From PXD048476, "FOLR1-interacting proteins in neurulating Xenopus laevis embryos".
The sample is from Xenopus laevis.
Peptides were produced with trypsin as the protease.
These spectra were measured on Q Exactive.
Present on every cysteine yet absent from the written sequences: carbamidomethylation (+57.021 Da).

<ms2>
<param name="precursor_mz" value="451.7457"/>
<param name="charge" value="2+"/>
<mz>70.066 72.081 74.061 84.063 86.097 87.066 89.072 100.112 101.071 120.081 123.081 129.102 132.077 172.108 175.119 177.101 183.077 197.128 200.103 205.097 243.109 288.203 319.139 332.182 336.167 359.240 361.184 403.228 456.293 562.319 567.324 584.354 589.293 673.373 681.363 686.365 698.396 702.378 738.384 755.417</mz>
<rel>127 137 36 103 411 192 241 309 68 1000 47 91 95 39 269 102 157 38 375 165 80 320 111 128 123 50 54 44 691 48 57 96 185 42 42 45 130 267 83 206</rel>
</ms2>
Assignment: FGNQPALR (99%)
Modifications: none; Monoisotopic mass: 901.4770 Da; Matched intensity: 59%; Order not shown by the fragments: none
Annotated peaks:
| m/z | ion |
|---|---|
| 120.081 | imm(F) |
| 456.293 | y4 |
| 86.097 | imm(L/I) |
| 288.203 | y2 |
| 175.119 | y1 |
| 755.417 | y7 |
| 205.097 | b2 |
| 698.396 | y6 |
| 70.066 | imm(P) |
| 319.139 | b3 |
| 177.101 | a2 |
| 584.354 | y5 |
| 738.384 | y7-NH3 |
| 243.109 | int NQ |
| 101.071 | imm(Q) |
| 567.324 | y5-NH3 |
| 359.240 | y3 |
| 681.363 | y6-NH3 |